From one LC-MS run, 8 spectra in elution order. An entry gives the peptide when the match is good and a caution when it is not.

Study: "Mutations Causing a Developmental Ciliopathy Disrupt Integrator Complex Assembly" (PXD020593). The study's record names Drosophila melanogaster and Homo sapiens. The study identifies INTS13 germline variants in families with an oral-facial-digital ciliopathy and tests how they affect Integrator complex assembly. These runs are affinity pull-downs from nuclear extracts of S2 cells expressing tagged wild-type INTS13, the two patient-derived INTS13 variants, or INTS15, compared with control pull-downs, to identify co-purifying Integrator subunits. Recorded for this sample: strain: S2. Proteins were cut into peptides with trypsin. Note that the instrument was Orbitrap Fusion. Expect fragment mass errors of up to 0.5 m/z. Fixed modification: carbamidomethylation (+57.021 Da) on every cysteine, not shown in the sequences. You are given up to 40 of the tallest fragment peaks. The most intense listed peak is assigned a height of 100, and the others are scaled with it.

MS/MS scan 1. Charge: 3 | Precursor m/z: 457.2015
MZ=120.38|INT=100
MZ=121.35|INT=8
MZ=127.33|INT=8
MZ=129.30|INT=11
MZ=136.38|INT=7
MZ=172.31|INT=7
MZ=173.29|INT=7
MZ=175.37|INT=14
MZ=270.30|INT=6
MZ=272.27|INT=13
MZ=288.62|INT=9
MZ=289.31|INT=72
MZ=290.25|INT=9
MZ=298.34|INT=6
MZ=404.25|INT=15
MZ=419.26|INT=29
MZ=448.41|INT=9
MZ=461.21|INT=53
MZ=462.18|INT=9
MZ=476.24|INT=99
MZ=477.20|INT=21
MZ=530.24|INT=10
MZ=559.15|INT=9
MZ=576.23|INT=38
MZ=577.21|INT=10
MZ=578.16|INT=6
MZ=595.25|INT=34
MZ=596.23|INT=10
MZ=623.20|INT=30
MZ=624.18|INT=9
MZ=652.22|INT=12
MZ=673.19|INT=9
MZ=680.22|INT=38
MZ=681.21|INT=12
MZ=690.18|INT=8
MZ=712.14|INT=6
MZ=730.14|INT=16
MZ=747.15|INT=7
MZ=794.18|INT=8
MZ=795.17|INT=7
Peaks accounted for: 476.24 [b4 or y9^2], 289.31 [y2], 461.21 [y4], 576.23 [y5], 680.22 [b6], 623.20 [b5], 419.26 [b3], 404.25 [y3], 681.21 [b6 isotope], 577.21 [y5 isotope], 462.18 [y4 isotope], 624.18 [b5 isotope], 288.62 [y5^2], 559.15 [y5-NH3], 690.18 [y6]
Sequence: RFDGFGNN[Deamidated]GDNR
Assignment confidence: 0.90
Chemical formula: C56H80N20O21 | Backbone bonds with an ion: 7 of 11 | Species: Drosophila melanogaster

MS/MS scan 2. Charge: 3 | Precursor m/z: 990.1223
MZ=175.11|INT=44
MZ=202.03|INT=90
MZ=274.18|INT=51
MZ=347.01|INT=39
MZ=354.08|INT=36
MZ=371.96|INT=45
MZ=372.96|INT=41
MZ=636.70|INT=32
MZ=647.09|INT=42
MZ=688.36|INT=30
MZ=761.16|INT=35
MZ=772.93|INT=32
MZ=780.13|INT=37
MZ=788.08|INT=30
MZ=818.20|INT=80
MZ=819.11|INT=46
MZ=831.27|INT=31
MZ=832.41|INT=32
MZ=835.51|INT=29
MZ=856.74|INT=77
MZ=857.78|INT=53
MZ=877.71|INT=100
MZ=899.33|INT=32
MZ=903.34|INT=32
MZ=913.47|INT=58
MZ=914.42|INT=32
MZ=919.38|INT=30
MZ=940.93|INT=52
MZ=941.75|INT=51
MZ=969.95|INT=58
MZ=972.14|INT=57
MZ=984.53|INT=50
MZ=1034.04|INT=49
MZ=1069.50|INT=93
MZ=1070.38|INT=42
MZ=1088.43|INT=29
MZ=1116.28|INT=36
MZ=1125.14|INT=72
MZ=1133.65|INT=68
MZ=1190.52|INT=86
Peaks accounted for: 1069.50 [y24^2], 202.03 [b2], 1190.52 [y26^2], 818.20 [y9], 856.74 [y20^2], 1133.65 [y25^2], 913.47 [y21^2], 969.95 [y22^2], 940.93 [b20^2], 1034.04 [y23^2], 819.11 [y9 isotope], 175.11 [y1], 647.09 [y7], 347.01 [y3], 761.16 [y8], 831.27 [b8], 788.08 [y19^2 or y26-H2O^3], 688.36 [b13-H2O^2], 1088.43 [y12]
Sequence: SNSTQANQAQLLHN[Deamidated]GGGGSGGNVGNSGGVGDR
Assignment confidence: 0.85
Chemical formula: C115H186N44O49 | Backbone bonds with an ion: 14 of 31

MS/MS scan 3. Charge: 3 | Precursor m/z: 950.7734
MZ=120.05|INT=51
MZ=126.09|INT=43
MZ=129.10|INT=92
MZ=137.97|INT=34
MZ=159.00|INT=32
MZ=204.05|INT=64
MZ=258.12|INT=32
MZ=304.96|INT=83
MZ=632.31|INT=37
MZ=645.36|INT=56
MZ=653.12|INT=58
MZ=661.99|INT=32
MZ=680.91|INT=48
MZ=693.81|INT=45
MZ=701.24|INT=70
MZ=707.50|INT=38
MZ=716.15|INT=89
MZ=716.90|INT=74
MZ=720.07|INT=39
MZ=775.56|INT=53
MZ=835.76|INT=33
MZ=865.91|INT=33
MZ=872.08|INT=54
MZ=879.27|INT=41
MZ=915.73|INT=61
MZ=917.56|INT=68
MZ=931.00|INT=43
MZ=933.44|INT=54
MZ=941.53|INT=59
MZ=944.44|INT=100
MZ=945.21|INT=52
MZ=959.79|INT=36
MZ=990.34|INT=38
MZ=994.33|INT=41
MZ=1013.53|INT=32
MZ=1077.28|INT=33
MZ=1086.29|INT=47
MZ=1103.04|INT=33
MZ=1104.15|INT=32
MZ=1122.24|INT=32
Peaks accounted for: 944.44 [p-H2O^3], 304.96 [y3], 701.24 [y12^2], 653.12 [b5], 645.36 [y6], 120.05 [immonium F], 990.34 [y9], 1103.04 [b18^2], 159.00 [immonium W], 258.12 [b2]
Sequence: QETFFKDDANHDPQWSEEQIVSAK with an M+1 precursor
Assignment confidence: 0.65

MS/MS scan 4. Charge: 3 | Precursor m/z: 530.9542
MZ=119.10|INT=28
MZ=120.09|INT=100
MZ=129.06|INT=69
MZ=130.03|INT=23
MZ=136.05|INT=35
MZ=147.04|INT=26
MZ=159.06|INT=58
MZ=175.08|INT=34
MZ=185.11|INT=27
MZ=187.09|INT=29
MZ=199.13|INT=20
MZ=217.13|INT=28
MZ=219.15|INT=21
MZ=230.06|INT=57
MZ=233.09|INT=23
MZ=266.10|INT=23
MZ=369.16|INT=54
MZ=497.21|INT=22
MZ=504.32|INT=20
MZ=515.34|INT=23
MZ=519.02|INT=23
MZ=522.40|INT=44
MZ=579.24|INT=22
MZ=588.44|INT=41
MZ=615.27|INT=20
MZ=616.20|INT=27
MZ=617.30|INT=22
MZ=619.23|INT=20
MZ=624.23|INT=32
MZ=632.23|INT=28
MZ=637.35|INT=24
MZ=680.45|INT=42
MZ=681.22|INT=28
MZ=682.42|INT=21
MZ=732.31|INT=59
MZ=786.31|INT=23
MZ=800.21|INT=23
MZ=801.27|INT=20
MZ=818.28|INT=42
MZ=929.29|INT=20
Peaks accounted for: 120.09 [immonium F], 230.06 [b2], 369.16 [y3], 680.45 [y12^2], 588.44 [y10^2], 175.08 [y1], 624.23 [y11^2], 185.11 [y3^2], 497.21 [y4 or b9^2], 579.24 [y5-NH3 or y10-H2O^2], 929.29 [y8]
Sequence: TQLAFVDSMVKPPR with an M+2 precursor
Assignment confidence: 0.90
Chemical formula: C71H117N19O20S | Backbone bonds with an ion: 6 of 13 | Species: Drosophila melanogaster

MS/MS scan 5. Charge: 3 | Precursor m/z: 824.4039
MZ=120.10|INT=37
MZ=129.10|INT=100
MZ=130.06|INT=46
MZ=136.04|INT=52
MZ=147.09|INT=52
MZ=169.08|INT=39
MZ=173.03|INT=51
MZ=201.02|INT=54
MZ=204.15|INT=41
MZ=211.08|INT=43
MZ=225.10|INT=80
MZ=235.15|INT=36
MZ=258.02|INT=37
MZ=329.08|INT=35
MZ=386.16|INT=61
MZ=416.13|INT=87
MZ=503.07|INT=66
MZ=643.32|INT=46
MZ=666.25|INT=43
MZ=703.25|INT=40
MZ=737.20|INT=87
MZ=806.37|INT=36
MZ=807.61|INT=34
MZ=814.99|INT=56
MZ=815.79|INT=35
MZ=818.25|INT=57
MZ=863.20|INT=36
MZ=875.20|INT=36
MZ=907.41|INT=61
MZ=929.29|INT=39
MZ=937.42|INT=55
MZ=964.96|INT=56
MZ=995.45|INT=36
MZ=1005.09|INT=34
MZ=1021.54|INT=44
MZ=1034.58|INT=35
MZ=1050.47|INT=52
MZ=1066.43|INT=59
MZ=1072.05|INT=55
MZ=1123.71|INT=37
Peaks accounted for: 737.20 [y7], 416.13 [y4], 503.07 [y5], 907.41 [y17^2], 964.96 [y18^2], 1072.05 [y20^2], 937.42 [y9], 201.02 [b2], 147.09 [y1], 1050.47 [y10], 136.04 [immonium Y], 173.03 [a2], 1021.54 [y19^2], 666.25 [y6], 204.15 [y2], 329.08 [b3]
Sequence: AEQTLDAQN[Deamidated]GKYTLSIAYSPDGK
Assignment confidence: 0.90
Could also be: AEQTLDAQ[Deamidated]NGKYTLSIAYSPDGK (confidence 0.10)
Localization is not certain.
Chemical formula: C107H167N27O40 | Backbone bonds with an ion: 13 of 22 | Species: Drosophila melanogaster

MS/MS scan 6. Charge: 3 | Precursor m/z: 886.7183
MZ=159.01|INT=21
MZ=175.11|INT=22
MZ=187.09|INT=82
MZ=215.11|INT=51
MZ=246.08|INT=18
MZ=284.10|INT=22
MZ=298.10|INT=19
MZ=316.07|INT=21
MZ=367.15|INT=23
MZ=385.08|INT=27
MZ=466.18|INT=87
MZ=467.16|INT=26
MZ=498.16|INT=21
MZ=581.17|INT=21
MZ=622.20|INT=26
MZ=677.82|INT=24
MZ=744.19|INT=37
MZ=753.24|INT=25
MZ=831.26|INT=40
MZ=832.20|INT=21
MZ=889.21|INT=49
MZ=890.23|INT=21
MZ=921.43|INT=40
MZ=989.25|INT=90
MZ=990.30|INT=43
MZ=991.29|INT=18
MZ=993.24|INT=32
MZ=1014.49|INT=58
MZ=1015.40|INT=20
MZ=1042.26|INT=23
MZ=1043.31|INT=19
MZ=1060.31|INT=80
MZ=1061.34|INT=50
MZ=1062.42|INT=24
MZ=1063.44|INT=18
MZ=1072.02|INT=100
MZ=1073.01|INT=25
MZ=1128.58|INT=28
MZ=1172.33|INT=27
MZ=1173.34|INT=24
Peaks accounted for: 1072.02 [y19^2], 989.25 [y9], 466.18 [y4], 187.09 [a2], 1060.31 [y10], 1014.49 [y18^2], 215.11 [b2], 1061.34 [y10 isotope], 990.30 [y9 isotope], 831.26 [y7], 921.43 [y17^2], 744.19 [y6], 1128.58 [y20^2], 385.08 [b4-H2O], 1172.33 [y21^2], 467.16 [y4 isotope], 677.82 [b12-H2O^2], 1042.26 [y10-H2O], 175.11 [y1], 581.17 [y5], 159.01 [immonium W], 498.16 [b5-H2O], 316.07 [b3], 832.20 [y7 isotope], 298.10 [b3-H2O], 1043.31 [y10-H2O isotope], 246.08 [y2]
Sequence: DVTSLDWNCDGSLLATGSYDGYAR, carrying a sodium ion in place of a proton (+21.982 Da) at an undetermined site
Assignment confidence: 0.90
Species: Drosophila melanogaster

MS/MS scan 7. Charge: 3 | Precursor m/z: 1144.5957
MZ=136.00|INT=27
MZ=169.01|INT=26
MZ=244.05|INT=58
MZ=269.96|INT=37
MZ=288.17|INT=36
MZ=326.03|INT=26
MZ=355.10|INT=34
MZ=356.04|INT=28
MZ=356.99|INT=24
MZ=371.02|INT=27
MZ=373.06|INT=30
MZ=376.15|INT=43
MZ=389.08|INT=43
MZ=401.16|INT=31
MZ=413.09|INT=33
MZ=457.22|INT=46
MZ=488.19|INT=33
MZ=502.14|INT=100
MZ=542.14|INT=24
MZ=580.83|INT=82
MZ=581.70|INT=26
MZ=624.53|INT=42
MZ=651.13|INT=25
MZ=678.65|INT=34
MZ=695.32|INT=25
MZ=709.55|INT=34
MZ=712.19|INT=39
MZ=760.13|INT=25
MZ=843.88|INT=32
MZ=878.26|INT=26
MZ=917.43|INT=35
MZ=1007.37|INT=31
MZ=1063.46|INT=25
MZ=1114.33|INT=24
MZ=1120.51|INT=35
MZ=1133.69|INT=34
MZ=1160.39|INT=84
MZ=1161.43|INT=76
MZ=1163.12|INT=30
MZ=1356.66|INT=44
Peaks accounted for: 502.14 [b5], 1160.39 [y10], 580.83 [y10^2], 1161.43 [y10 isotope], 244.05 [y2], 1356.66 [y12], 712.19 [b7], 269.96 [b3-H2O], 288.17 [b3], 1133.69 [y21^2], 401.16 [b4], 373.06 [y3], 136.00 [immonium Y], 1063.46 [y9], 695.32 [b7-NH3]
Sequence: GTEITPLPENLITGYM[Oxidation]LGGTPVPYDEAVLEPK with an M+1 precursor
Assignment confidence: 0.85
Could also be: GTEITPLPEN[Deamidated]LITGYM[Oxidation]LGGTPVPYDEAVLEPK (confidence 0.05)
Deamidation and a 13C precursor both add about 1 Da.
Chemical formula: C155H244N34O51S | Backbone bonds with an ion: 10 of 31 | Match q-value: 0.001 | Species: Drosophila melanogaster

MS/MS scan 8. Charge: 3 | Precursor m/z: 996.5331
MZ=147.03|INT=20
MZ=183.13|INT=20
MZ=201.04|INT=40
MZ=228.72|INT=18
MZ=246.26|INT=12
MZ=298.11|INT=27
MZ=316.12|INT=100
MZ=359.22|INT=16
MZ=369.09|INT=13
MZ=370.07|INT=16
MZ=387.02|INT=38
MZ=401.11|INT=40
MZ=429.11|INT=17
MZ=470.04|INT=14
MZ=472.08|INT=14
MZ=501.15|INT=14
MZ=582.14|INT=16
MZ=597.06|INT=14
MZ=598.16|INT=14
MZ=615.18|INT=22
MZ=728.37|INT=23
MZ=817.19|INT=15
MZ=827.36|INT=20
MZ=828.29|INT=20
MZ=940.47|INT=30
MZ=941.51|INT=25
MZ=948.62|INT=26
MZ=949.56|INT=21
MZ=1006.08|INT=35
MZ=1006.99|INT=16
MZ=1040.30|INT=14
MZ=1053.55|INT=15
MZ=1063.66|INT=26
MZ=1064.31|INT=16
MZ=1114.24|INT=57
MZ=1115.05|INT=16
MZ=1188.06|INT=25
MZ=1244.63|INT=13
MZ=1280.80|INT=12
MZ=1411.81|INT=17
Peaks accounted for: 316.12 [b3], 1114.24 [y19^2], 201.04 [b2], 401.11 [a4], 1006.08 [y17^2], 940.47 [y8], 298.11 [b3-H2O], 1063.66 [y18^2], 948.62 [y16^2], 1188.06 [y20^2], 728.37 [y6], 615.18 [y5], 827.36 [y7], 147.03 [y1], 429.11 [b4], 359.22 [y3], 1053.55 [y9], 1244.63 [y21^2], 246.26 [y2]
Sequence: LSDIANFTDN[Deamidated]GQHYPLFLLVLQQLVK
Assignment confidence: 0.80